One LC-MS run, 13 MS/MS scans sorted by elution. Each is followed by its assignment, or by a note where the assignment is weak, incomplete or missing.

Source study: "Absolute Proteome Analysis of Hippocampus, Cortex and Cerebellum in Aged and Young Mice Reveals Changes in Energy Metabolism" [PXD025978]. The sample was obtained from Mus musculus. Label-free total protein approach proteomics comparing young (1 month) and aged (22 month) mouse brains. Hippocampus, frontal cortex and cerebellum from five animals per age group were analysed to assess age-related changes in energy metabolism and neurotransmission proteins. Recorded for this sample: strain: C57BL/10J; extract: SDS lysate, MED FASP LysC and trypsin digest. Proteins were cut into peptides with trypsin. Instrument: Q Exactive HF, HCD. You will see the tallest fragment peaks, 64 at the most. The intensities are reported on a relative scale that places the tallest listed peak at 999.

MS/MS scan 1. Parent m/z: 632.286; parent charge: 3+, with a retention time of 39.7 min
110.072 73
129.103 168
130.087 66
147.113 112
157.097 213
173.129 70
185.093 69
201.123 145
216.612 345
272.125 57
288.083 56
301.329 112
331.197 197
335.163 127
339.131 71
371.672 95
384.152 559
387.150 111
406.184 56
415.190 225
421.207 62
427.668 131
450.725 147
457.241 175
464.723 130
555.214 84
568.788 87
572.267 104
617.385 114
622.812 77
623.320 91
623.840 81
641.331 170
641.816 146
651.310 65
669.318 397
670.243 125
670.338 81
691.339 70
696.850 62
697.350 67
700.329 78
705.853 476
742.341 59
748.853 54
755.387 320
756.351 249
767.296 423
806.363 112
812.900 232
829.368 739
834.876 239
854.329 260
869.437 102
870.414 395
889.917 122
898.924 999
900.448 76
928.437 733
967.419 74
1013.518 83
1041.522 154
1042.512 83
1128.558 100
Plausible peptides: {"SPERTEEVLSPDGS[Phospho]PSK": "high, 90%", "SPERTEEVLSPDGSPS[Phospho]K": "very low, 5%"}
PTMs: phosphorylation on S14
Elemental formula: C75H124N21O34P
Taxon: Mus musculus
Precursor neutral mass: 1893.836 Da
Marked peaks, taking the likeliest candidate:
y1: 147.113
y3: 331.197
y5: 555.214
y6: 670.243
y7: 767.296
y7(2+): 384.152
y8: 854.329
y8(2+): 427.668
y9: 967.419
b2: 185.093
b6: 700.329
b7: 829.368
b7(2+): 415.190
b8: 928.437
b8(2+): 464.723
b9: 1041.522
b10: 1128.558
y1-H2O: 129.103
y1-NH3: 130.087
y5-H3PO4: 457.241
y6-H3PO4: 572.267
y7-H3PO4: 669.318
y7-H3PO4(2+): 335.163
y8-H3PO4: 756.351
y9-H3PO4: 869.437
b7-H2O(2+): 406.184
a2: 157.097
a8: 900.448
int LS-CO: 173.129
int LS: 201.123
int PERTEE: 742.341

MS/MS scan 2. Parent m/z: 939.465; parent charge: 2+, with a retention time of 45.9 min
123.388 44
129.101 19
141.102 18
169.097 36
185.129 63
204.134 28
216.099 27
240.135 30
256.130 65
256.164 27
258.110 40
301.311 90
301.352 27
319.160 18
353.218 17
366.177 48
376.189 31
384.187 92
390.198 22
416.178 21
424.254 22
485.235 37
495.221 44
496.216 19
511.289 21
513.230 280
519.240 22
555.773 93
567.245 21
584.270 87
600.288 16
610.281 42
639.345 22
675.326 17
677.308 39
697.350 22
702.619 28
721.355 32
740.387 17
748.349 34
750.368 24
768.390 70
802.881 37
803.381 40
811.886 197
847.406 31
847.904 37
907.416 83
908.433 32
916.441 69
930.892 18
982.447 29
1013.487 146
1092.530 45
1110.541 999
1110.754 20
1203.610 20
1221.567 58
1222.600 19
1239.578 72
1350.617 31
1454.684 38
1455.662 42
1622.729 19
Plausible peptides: {"ALAPASQEPPPAASAEADGK": "very high, 99%"}
PTMs: none
Elemental formula: C80H128N22O30
Taxon: Mus musculus
Precursor neutral mass: 1876.915 Da
Peptide ends: one end was not made by the enzyme
Marked peaks:
y2: 204.134
y3: 319.160
y4: 390.198
y5: 519.240
y7: 677.308
y8: 748.349
y10: 916.441
y11: 1013.487
y12: 1110.541
y12(2+): 555.773
y13: 1239.578
y15: 1454.684
y17(2+): 811.886
y18(2+): 847.406
b2: 185.129
b3: 256.164
b4: 353.218
b5: 424.254
b6: 511.289
b7: 639.345
b8: 768.390
y1-H2O: 129.101
y12-H2O: 1092.530
y13-H2O: 1221.567
y14-NH3: 1350.617
y14-H2O(2+): 675.326
y17-H2O(2+): 802.881
y17-NH3(2+): 803.381
b8-H2O: 750.368
int AP-CO: 141.102
int AP: 169.097
int SQ: 216.099
int APA: 240.135
int PAS: 256.130
int QE: 258.110
int PASQ: 384.187
int ASQE: 416.178
int PASQE: 513.230
int PASQEP: 610.281
y18(2+) M+1: 847.904

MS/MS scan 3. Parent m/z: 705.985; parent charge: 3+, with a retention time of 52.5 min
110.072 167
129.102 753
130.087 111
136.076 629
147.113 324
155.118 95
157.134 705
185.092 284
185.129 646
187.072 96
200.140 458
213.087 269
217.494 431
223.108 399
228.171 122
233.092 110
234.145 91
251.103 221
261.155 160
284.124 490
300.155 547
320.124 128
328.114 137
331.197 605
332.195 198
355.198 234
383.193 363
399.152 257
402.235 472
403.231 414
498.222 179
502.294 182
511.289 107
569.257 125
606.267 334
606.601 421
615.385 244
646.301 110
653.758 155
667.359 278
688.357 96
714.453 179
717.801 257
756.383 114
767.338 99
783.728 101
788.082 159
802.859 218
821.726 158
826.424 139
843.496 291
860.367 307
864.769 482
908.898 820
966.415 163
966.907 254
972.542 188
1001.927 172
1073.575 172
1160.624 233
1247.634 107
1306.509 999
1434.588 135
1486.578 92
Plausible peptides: {"IADPDAVKPDDW[Dioxidation]DEDAPSK": "high, 85%"}
PTMs: dioxidation on W12
Elemental formula: C90H134N22O37
Taxon: Mus musculus
Precursor neutral mass: 2114.933 Da
Marked peaks:
y1: 147.113
y2: 234.145
y3: 331.197
y4: 402.235
y6: 646.301
y11: 1306.509
y11(2+): 653.758
y12(2+): 717.801
y13(2+): 767.338
y14(2+): 802.859
y15(2+): 860.367
y16(2+): 908.898
y16(3+): 606.267
y17(2+): 966.415
y18(2+): 1001.927
b2: 185.129
b3: 300.155
y1-H2O: 129.102
y1-NH3: 130.087
a2: 157.134
int ADP: 284.124
int DPD: 328.114
int PDAV: 383.193
int ADPD: 399.152
int PDAVK: 511.289
y16(3+) M+1: 606.601

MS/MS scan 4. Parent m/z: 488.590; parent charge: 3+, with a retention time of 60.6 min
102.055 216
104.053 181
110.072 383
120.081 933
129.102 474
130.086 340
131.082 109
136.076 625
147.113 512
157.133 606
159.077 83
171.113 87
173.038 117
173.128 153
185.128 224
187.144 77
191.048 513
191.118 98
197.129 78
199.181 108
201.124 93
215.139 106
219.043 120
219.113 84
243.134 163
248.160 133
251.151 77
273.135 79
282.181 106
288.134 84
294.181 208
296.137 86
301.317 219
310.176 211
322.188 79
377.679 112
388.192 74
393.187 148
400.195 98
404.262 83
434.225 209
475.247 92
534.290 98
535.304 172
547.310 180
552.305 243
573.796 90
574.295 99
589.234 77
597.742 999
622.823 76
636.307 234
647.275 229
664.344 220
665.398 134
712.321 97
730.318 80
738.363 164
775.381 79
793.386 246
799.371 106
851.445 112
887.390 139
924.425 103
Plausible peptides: {"ALHGEQYLELYK": "very high, 99%"}
PTMs: none
Elemental formula: C68H102N16O20
Taxon: Mus musculus
Precursor neutral mass: 1462.748 Da
Marked peaks:
y1: 147.113
y2: 310.176
y4: 552.305
b2: 185.128
b3: 322.188
b6: 636.307
b7: 799.371
b7(2+): 400.195
y1-H2O: 129.102
y1-NH3: 130.086
y4-H2O: 534.290
a2: 157.133
immonium E: 102.055
immonium H: 110.072
immonium Y: 136.076

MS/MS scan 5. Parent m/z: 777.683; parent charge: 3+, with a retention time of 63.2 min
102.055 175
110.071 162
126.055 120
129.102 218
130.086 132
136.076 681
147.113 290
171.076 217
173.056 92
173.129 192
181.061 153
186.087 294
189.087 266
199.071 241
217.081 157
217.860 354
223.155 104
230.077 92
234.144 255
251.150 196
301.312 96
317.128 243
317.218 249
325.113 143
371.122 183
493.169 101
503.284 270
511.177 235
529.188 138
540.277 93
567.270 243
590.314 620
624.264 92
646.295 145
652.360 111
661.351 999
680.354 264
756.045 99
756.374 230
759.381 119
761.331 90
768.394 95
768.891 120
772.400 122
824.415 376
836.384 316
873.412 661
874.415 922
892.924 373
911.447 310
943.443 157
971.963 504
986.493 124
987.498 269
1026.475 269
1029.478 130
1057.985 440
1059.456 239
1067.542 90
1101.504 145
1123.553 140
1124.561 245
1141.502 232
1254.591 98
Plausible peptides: {"ESGN[Deamidated]GTLSRACLDDSYASGEGLK": "very high, 99%"}
PTMs: deamidation on N4
Elemental formula: C94H151N27O40S
Taxon: Mus musculus
Precursor neutral mass: 2330.027 Da
Marked peaks:
y1: 147.113
y3: 317.218
y5: 503.284
y6: 590.314
y7: 661.351
y8: 824.415
y9: 911.447
y10: 1026.475
y11: 1141.502
y12: 1254.591
y16(2+): 836.384
y17(2+): 892.924
y18(2+): 943.443
y19(2+): 971.963
y20(2+): 1029.478
y21(2+): 1057.985
y22(2+): 1101.504
b2: 217.081
y1-H2O: 129.102
y1-NH3: 130.086
b2-H2O: 199.071
b4-H2O: 371.122
b6-H2O: 529.188
b11-H2O: 1059.456
a1: 102.055
a2: 189.087
int GN[Deamidated]: 173.056
int GN[Deamidated]G: 230.077
immonium Y: 136.076

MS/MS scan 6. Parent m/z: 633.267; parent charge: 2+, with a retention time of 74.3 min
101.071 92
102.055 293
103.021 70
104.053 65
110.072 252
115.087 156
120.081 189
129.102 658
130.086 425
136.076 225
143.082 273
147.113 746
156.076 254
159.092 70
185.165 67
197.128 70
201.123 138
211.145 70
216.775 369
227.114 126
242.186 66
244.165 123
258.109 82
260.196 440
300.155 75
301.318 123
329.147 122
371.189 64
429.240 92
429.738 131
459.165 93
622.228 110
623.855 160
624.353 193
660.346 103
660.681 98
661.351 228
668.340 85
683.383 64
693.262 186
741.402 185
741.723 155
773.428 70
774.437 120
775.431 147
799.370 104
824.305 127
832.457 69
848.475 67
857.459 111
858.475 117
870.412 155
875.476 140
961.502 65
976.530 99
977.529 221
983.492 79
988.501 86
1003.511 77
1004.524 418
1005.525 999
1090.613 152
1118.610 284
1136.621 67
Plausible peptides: {"AAADLMAYCEAH": "high, 95%"}
PTMs: none
Elemental formula: C53H80N14O18S2
Taxon: Mus musculus
Precursor neutral mass: 1264.519 Da
Peptide ends: one end was not made by the enzyme
Marked peaks:
y1: 156.076
y2: 227.114
y4: 459.165
y5: 622.228
y6: 693.262
y7: 824.305
b2: 143.082
b4: 329.147
a2: 115.087
immonium E: 102.055
immonium M: 104.053
immonium H: 110.072
immonium Y: 136.076

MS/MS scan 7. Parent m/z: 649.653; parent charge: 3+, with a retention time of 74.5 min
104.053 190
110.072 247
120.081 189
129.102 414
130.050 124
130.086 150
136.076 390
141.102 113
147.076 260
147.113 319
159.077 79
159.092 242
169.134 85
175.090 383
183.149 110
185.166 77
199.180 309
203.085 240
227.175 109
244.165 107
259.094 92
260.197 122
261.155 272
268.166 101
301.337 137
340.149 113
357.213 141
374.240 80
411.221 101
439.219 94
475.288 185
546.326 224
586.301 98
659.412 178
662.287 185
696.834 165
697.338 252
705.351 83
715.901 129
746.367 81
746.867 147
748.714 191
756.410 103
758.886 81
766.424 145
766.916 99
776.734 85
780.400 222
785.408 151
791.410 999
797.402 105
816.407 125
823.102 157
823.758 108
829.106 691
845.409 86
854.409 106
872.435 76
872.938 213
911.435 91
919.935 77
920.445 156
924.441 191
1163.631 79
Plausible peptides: {"VCIDSEHSSDTLLATLNK via the M+1 peak": "high, 90%"}
PTMs: none
Elemental formula: C81H136N22O31S
Taxon: Mus musculus
Precursor neutral mass: 1945.937 Da (M+1 peak)
Marked peaks:
y1: 147.113
y2: 261.155
y3: 374.240
y4: 475.288
y5: 546.326
y6: 659.412
y16(2+): 872.435
b2: 203.085
y1-H2O: 129.102
y1-NH3: 130.086
y3-NH3: 357.213
a2: 175.090
immonium H: 110.072
y16(2+) M+1: 872.938

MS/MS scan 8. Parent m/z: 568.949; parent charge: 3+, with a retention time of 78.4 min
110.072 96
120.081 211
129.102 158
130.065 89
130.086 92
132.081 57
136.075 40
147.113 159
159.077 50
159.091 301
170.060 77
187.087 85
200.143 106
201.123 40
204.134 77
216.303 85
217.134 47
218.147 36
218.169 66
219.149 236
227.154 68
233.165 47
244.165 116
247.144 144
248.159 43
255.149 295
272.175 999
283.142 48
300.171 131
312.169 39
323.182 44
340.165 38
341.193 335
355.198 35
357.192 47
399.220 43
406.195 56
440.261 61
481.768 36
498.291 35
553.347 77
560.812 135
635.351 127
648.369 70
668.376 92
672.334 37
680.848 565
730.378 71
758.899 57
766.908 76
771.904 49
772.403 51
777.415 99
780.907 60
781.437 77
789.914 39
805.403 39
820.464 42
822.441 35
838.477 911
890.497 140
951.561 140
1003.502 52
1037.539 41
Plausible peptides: {"GESVMVVPTLSEEEAK": "low, 40%"}
Precursor neutral mass: 1703.825 Da
Marked peaks:
y1: 147.113
y2: 218.147
y7: 805.403
y9: 1003.502
y1-H2O: 129.102
y1-NH3: 130.086
y2-NH3: 201.123
a2: 159.077

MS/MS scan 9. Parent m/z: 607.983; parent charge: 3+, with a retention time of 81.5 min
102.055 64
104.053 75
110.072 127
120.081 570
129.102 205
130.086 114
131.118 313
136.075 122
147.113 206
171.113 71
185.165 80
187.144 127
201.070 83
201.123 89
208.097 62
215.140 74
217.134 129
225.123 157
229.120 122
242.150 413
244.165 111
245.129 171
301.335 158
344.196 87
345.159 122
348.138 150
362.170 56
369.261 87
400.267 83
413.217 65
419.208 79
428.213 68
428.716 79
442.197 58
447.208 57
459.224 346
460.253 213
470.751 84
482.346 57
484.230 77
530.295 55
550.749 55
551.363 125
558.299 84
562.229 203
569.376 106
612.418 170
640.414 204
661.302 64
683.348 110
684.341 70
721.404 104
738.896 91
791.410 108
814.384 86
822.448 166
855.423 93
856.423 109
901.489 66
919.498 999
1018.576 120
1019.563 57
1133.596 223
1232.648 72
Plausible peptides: {"LQCPFVDVPTGTYPRK via the M+1 peak": "very high, 99%"}
PTMs: none
Elemental formula: C83H129N21O23S
Taxon: Mus musculus
Precursor neutral mass: 1820.927 Da (M+1 peak)
Marked peaks:
y1: 147.113
y3: 400.267
y6: 721.404
y7: 822.448
y8: 919.498
y8(2+): 460.253
y9: 1018.576
y10: 1133.596
y13(2+): 738.896
b2: 242.150
b3: 345.159
y1-H2O: 129.102
y1-NH3: 130.086
y8-H2O: 901.489
y10-H2O(2+): 558.299
b2-NH3: 225.123
int CP: 201.070
int PF-CO: 217.134
int PF: 245.129
int PFV: 344.196
int CPF: 348.138
int FVD: 362.170
int CPFV: 447.208
int PFVD: 459.224
immonium F: 120.081
immonium Y: 136.075

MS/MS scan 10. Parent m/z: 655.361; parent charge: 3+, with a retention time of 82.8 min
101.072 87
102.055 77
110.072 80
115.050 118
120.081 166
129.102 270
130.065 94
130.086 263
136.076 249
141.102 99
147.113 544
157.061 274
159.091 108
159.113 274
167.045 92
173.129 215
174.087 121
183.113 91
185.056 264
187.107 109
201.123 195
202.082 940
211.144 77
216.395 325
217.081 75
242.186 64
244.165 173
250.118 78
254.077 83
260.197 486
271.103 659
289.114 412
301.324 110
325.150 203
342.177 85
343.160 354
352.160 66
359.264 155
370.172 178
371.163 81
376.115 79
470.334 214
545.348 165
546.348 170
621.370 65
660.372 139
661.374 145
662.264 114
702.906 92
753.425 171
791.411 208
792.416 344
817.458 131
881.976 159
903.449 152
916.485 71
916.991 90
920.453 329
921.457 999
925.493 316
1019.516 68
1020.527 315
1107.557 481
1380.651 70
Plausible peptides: {"ISEQTYQLSRWTPIIK via the M+1 peak": "very high, 99%"}
PTMs: none
Elemental formula: C90H143N23O26
Taxon: Mus musculus
Precursor neutral mass: 1963.061 Da (M+1 peak)
Marked peaks:
y1: 147.113
y2: 260.197
y4: 470.334
y10(2+): 621.370
y11(2+): 702.906
y12(2+): 753.425
y13(2+): 817.458
y14(2+): 881.976
y15(2+): 925.493
b2: 201.123
y1-H2O: 129.102
y1-NH3: 130.086
y2-H2O: 242.186
y15-H2O(2+): 916.485
b2-H2O: 183.113
a2: 173.129
immonium Q: 101.072
immonium E: 102.055
immonium Y: 136.076
immonium W: 159.091
y15-H2O(2+) M+1: 916.991

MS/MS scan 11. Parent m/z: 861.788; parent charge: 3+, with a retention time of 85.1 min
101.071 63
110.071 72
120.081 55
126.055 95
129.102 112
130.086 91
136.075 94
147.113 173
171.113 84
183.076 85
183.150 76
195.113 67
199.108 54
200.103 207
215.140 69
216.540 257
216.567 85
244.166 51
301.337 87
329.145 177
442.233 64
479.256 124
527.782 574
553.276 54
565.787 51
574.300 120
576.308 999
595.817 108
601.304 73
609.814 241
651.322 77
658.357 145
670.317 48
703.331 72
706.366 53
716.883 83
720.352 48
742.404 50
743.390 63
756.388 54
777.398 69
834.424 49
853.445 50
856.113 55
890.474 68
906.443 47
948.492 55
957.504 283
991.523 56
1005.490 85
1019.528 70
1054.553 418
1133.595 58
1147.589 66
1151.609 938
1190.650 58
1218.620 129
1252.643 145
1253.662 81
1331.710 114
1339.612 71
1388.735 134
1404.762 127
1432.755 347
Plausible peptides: {"AQEILARD[Dehydrated]GPNALTPPPTTPEWVK": "very low, 35%"}
Precursor neutral mass: 2582.342 Da
Marked peaks:
y1: 147.113
y5: 658.357
y8: 957.504
y8(2+): 479.256
y9: 1054.553
y9(2+): 527.782
y10: 1151.609
y10(2+): 576.308
y11: 1252.643
b2: 200.103
b3: 329.145
b4: 442.233
b11: 1147.589
b11(2+): 574.300
b12: 1218.620
b12(2+): 609.814
b13: 1331.710
b14: 1432.755
b14(2+): 716.883
y1-H2O: 129.102
y1-NH3: 130.086
y10-H2O: 1133.595
b2-NH3: 183.076
b11-NH3(2+): 565.787
b12-NH3(2+): 601.304
b17-H2O(2+): 853.445
a14: 1404.762
precursor-NH3(3+): 856.113
int TP-CO: 171.113
int PP: 195.113
int TP: 199.108
int LT: 215.140
immonium Q: 101.071

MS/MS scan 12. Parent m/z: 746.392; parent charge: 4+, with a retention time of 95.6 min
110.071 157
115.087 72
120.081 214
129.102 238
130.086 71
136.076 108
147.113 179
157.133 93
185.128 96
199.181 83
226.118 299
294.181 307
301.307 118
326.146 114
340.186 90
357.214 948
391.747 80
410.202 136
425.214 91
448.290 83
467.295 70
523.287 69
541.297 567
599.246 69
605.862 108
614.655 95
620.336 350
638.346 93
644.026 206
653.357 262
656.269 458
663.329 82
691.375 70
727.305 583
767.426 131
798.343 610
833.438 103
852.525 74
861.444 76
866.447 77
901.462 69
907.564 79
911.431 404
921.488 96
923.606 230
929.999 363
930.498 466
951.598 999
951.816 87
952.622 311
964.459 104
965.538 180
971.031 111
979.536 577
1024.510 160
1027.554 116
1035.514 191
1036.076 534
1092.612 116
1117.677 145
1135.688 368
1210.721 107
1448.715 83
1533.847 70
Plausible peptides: {"KPIRSTVLSLDWHPNNVLLAAGSCDFK via the M+1 peak": "high, 90%"}
PTMs: none
Elemental formula: C134H213N37O38S
Precursor neutral mass: 2981.539 Da (M+1 peak)
Marked peaks:
y1: 147.113
y2: 294.181
y5: 599.246
y6: 656.269
y7: 727.305
y8: 798.343
y9: 911.431
y10: 1024.510
y14: 1448.715
y26(3+): 951.816
b7(2+): 391.747
b8(2+): 448.290
b11: 1210.721
b11(2+): 605.862
b13: 1533.847
b13(2+): 767.426
b16(2+): 929.999
b16(3+): 620.336
b17(2+): 979.536
b17(3+): 653.357
b18(2+): 1036.076
b19(2+): 1092.612
y1-H2O: 129.102
y1-NH3: 130.086
b16-NH3(2+): 921.488
b17-NH3(2+): 971.031
b18-NH3(2+): 1027.554
int LA-CO: 157.133
int LA: 185.128
int PNN: 326.146
int PNNV: 425.214
immonium H: 110.071
immonium F: 120.081
b16(2+) M+1: 930.498

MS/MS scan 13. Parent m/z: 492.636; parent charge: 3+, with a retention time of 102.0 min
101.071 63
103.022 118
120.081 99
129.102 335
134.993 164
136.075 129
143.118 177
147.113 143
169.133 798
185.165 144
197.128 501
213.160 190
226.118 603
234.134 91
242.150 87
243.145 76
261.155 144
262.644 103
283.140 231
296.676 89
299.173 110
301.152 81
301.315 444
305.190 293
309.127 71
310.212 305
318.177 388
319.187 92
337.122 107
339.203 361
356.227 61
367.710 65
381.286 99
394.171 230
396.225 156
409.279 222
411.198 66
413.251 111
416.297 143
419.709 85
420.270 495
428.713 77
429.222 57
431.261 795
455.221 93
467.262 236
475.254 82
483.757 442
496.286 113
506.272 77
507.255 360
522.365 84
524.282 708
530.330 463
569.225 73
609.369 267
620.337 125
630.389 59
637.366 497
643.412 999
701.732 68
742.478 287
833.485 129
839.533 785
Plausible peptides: {"PQLQGIPVLVLGNK": "very high, 99%"}
PTMs: none
Elemental formula: C68H118N18O18
Precursor neutral mass: 1474.886 Da
Marked peaks:
y1: 147.113
y2: 261.155
y3: 318.177
y4: 431.261
y5: 530.330
y6: 643.412
y7: 742.478
y8: 839.533
y8(2+): 420.270
b2: 226.118
b3: 339.203
b4: 467.262
b5: 524.282
b6: 637.366
b8: 833.485
y1-H2O: 129.102
y2-H2O: 243.145
y3-NH3: 301.152
y4-H2O: 413.251
b5-H2O: 506.272
b5-NH3: 507.255
b6-NH3: 620.337
a5: 496.286
a6: 609.369
int PV-CO: 169.133
int VL-CO: 185.165
int PV: 197.128
int VL: 213.160
int QL: 242.150
int LQG: 299.173
int IPV: 310.212
int QGIP: 396.225
int PVLV: 409.279
int PVLVL: 522.365
immonium Q: 101.071